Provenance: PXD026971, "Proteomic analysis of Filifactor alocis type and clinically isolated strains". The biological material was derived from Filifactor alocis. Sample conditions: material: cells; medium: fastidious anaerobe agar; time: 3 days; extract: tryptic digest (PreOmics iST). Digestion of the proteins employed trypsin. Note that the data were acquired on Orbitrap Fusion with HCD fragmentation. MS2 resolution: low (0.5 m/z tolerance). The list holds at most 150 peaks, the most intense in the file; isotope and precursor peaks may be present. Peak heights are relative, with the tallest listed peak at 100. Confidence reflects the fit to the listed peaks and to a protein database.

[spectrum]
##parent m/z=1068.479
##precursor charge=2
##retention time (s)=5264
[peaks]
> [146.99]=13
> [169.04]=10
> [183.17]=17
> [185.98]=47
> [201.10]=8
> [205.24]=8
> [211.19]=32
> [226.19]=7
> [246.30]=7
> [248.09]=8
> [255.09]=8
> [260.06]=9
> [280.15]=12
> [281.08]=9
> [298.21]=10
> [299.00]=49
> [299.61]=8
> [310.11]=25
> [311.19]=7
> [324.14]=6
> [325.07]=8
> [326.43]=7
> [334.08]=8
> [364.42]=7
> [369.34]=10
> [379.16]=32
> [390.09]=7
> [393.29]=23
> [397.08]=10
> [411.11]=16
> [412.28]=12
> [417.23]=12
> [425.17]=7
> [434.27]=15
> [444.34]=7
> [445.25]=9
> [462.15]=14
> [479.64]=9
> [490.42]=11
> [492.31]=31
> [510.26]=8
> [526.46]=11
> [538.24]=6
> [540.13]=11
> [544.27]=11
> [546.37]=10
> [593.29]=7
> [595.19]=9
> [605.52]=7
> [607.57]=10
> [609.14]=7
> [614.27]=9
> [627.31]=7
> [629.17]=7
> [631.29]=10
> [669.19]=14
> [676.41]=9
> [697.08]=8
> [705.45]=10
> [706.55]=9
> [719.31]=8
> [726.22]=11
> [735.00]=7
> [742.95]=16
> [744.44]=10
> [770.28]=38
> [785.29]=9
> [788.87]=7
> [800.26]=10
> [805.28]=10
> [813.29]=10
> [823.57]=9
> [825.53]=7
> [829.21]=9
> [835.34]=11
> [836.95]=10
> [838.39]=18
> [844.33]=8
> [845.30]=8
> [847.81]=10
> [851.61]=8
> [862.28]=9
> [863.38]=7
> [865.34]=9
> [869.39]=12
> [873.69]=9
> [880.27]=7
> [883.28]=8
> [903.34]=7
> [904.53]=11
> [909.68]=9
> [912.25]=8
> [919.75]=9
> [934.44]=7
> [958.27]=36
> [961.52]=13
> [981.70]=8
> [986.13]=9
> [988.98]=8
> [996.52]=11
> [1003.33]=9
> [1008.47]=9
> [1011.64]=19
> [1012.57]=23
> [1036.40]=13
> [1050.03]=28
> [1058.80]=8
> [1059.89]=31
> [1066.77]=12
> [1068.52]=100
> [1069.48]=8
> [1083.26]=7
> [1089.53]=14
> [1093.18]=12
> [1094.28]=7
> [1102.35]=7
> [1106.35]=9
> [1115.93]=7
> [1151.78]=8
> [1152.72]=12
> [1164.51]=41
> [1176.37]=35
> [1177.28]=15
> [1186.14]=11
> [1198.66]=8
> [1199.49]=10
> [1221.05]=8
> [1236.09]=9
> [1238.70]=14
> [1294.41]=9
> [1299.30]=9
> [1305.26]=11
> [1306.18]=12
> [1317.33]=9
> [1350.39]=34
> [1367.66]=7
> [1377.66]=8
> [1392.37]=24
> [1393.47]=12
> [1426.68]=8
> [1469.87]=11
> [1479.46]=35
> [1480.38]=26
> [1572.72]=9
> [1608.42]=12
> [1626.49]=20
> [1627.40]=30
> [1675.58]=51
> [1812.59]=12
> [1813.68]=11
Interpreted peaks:
y1 146.99
a2 183.17
b2 211.19
y2 310.11
b3 324.14
b4 411.11
y3 425.17
b5-H2O 492.31
b5 510.26
y4 540.13
y5 669.19
b7 744.44
y6 770.28
b8-H2O 813.29
y7-H2O 883.28
y8 958.27
y10 1176.37
y10 isotope 1177.28
y12 1392.37
y12 isotope 1393.47
y13 1479.46
y13 isotope 1480.38
y14 1626.49
y16 1812.59
y16 isotope 1813.68
Leading candidate: LPLSVFSSESMGMTEN[Deamidated]DYK [probable, 95%]
Modified residues: deamidation on N16; Chemical formula: C92H142N20O34S2; Theoretical neutral mass: 2134.9439 Da; Cleavages seen: 14 of 18; Source protein: Uncharacterized protein (HMPREF0389_01455, D6GTL7); Residues: 217-235; Taxon: Filifactor alocis; Order not fixed by the main ion series: L1-P2, S8-E9, S10-M11, G12-M13